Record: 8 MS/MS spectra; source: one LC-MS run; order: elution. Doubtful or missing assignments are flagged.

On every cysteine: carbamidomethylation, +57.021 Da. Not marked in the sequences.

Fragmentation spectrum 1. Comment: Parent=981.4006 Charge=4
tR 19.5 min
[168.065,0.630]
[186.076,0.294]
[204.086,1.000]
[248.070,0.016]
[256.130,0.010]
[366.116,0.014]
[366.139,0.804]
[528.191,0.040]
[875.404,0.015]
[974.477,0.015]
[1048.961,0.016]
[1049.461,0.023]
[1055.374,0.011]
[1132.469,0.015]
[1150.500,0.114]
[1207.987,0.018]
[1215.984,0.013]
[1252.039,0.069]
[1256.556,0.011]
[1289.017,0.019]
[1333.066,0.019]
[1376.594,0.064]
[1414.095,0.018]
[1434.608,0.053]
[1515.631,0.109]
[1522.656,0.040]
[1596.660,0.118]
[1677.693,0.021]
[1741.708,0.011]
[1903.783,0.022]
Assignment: unidentified

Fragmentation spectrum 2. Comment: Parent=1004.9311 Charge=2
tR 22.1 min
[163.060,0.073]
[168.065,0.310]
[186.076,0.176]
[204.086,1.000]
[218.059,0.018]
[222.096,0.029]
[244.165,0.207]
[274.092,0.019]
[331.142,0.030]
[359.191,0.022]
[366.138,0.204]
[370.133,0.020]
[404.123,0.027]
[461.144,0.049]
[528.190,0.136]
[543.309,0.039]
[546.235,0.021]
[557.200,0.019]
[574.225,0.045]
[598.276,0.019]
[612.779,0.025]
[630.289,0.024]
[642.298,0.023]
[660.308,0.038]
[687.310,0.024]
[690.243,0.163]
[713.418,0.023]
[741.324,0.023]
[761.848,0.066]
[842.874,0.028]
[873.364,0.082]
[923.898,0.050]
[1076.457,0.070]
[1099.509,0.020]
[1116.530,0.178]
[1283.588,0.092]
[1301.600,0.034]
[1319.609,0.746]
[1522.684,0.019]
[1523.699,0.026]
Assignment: N[+892.3172]ECGILADPK (highly likely)
Labelled peaks: 244.165 -> y2 | 359.191 -> y3 | 543.309 -> y5 | 713.418 -> y7 | 404.123 -> b3 | 461.144 -> b4 | 574.225 -> b5 | 687.310 -> b6 | 873.364 -> b8 | 557.200 -> b5-17 | 741.324 -> b7-17 | 546.235 -> a5 | 168.065 -> HexNAc-2H2O | 186.076 -> HexNAc-H2O | 204.086 -> HexNAc | 366.138 -> HexHexNAc | 528.190 -> Hex2HexNAc | 660.308 -> Y1(2+) | 761.848 -> Y2(2+) | 842.874 -> Y3(2+) | 923.898 -> Y4(2+) | 1116.530 -> Y0 | 1319.609 -> Y1 | 1522.684 -> Y2 | 218.059 -> CG internal | 331.142 -> CGI internal | 1523.699 -> Y2 iso1

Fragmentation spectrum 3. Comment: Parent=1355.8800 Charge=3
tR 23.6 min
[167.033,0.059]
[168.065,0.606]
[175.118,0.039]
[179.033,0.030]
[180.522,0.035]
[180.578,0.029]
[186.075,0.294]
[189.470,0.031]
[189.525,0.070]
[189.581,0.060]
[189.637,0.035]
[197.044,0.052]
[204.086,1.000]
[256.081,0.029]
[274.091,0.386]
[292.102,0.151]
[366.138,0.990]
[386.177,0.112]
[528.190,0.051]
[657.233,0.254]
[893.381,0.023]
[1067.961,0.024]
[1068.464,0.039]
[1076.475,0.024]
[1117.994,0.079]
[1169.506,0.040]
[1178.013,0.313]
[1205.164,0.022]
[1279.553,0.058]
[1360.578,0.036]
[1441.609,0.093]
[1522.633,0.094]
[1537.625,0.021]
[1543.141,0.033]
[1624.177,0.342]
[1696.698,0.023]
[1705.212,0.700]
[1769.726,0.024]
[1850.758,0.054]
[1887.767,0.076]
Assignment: RNDAGSYECEIQNPASAN[+1913.6770]R (highly likely)
Labelled peaks: 175.118 -> y1 | 386.177 -> b3 | 893.381 -> b8 | 1537.625 -> b13 | 168.065 -> HexNAc-2H2O | 186.075 -> HexNAc-H2O | 204.086 -> HexNAc | 274.091 -> NeuAc-H2O | 292.102 -> NeuAc | 366.138 -> HexHexNAc | 528.190 -> Hex2HexNAc | 657.233 -> HexHexNAcNeuAc | 1076.475 -> Y0(2+) | 1178.013 -> Y1(2+) | 1279.553 -> Y2(2+) | 1360.578 -> Y3(2+) | 1441.609 -> Y4(2+) | 1522.633 -> Y5(2+)

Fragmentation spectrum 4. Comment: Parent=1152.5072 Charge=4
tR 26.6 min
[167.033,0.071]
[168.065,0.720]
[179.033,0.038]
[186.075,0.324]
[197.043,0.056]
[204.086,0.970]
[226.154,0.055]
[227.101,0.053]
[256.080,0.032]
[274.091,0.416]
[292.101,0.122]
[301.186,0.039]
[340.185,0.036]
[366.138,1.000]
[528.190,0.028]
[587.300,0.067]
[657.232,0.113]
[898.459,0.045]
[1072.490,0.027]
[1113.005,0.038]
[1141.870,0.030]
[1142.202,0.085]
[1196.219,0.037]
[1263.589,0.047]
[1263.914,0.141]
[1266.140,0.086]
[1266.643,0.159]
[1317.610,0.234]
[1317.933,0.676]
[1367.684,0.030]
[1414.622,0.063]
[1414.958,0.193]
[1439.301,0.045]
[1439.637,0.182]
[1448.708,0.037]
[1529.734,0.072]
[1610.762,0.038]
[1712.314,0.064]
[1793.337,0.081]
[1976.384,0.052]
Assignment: unidentified

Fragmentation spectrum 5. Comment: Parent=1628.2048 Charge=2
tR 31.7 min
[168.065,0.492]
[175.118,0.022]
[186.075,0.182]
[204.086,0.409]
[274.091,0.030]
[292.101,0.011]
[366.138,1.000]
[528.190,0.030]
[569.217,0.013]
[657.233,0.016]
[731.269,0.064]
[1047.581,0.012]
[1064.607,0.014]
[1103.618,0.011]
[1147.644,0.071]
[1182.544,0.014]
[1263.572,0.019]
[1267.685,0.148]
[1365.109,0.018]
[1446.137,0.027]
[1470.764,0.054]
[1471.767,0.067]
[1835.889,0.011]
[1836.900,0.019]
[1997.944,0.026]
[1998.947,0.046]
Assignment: unassigned

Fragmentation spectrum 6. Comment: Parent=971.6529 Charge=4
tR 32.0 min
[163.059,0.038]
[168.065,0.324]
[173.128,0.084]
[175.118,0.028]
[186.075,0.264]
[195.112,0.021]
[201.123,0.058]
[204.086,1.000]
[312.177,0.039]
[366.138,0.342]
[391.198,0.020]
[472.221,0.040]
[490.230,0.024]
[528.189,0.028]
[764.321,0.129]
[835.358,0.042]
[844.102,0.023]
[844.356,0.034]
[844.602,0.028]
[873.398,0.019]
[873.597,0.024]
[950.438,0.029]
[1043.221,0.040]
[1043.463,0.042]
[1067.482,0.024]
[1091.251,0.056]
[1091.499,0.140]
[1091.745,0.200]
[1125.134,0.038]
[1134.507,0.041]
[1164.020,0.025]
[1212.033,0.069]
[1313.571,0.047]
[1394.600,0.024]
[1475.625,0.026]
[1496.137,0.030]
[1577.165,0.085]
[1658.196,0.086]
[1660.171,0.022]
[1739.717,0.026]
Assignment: no confident match

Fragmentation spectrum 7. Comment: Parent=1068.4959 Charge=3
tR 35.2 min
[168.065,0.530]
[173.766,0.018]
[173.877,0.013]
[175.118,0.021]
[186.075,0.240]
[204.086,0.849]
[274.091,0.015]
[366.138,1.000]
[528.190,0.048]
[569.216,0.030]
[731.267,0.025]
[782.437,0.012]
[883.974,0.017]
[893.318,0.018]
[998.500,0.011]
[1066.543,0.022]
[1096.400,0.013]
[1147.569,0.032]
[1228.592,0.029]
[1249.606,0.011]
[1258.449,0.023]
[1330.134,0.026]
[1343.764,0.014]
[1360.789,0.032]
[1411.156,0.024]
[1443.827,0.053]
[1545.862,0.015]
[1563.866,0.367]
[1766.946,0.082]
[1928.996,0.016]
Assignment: unknown

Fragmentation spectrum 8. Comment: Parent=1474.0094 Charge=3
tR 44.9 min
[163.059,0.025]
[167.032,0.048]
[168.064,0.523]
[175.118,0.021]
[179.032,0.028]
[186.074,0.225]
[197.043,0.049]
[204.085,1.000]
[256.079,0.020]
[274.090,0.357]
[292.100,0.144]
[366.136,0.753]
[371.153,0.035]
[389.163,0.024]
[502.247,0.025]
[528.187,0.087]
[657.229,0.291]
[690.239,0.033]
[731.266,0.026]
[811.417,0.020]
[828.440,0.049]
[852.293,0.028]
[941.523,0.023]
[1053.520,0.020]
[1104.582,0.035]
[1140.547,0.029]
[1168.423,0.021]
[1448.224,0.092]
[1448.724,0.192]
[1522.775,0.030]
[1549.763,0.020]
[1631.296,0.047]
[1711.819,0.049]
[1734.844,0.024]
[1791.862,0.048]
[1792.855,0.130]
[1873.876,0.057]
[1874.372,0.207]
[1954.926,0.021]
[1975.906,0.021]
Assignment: SDSVILNVLYGPDAPTISPLNTSYR with an N-glycan of about 1728 Da, composition not settled (highly likely)
Labelled peaks: 175.118 -> y1 | 389.163 -> b4 | 502.247 -> b5 | 828.440 -> b8 | 941.523 -> b9 | 1104.582 -> b10 | 371.153 -> b4-18 | 811.417 -> b8-17 | 168.064 -> HexNAc-2H2O | 186.074 -> HexNAc-H2O | 204.085 -> HexNAc | 366.136 -> HexHexNAc | 528.187 -> Hex2HexNAc | 1448.224 -> Y1(2+) | 1549.763 -> Y2(2+) | 1711.819 -> Y4(2+) | 1792.855 -> Y5(2+) | 1448.724 -> Y1(2+) iso1

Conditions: Protease: trypsin. Acquired with HCD fragmentation.